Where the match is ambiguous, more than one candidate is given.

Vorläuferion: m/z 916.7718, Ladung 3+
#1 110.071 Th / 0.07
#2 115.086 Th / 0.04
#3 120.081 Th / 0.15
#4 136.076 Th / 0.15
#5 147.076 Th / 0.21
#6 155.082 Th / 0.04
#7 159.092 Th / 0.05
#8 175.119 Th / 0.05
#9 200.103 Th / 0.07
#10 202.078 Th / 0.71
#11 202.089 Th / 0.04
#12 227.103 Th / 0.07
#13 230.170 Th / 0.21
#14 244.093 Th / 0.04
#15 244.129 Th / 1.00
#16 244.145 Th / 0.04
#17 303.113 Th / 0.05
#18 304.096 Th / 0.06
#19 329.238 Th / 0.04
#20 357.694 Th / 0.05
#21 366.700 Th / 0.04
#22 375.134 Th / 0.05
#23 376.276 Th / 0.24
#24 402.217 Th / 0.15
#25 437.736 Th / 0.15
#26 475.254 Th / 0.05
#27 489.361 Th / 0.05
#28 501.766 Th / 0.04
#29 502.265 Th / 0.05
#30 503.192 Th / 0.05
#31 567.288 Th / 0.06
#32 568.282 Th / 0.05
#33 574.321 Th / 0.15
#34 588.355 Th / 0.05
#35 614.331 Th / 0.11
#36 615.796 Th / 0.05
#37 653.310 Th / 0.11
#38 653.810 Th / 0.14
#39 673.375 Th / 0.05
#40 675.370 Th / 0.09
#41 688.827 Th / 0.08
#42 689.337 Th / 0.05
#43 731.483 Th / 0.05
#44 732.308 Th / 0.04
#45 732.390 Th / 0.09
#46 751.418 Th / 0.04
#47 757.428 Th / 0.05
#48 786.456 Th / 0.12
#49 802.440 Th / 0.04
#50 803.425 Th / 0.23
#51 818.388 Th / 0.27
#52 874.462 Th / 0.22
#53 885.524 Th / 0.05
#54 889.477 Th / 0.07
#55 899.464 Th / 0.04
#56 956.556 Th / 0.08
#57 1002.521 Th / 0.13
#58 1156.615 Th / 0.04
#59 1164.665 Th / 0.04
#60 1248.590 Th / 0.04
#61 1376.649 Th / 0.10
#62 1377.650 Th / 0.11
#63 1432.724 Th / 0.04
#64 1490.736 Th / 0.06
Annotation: 147.076 = y1, 244.129 = y2, 475.254 = b2, 574.321 = b3, 675.370 = b4, 732.390 = b5, 803.425 = b6, 874.462 = b7, 1002.521 = b8, 1248.590 = b10, 1376.649 = b12, 227.103 = y2-NH3, 200.103 = int GAA, 244.093 = int DGA, 303.113 = int C(cam)AA, 304.096 = int MDG, 375.134 = int QMD, 230.170 = whole tag, 1377.650 = b12 isotope
Proposed sequence: (tmt)-NMVTGAAQMDGAILVC(cam)AATDGPMPQ
ID confidence: 90%
Alternative assignments: none
Mods: a TMT 6/10/11-plex tag on the N-terminus and carbamidomethylation on C16
Backbone bonds with an ion: 11 of 24
Protein: Elongation factor Tu (tuf, A0A0N0ZV85)
Measured neutral mass: 2747.294 Da
Cleavage: one end was not made by the enzyme

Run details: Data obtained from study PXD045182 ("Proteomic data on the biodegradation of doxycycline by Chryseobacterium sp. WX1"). Organism(s): Chryseobacterium sp. P567. Sample conditions: strain: WX1; material: cells; time: 24 h; medium: doxycycline degradation medium. Digested with trypsin. Acquisition: HCD on Orbitrap Exploris 480.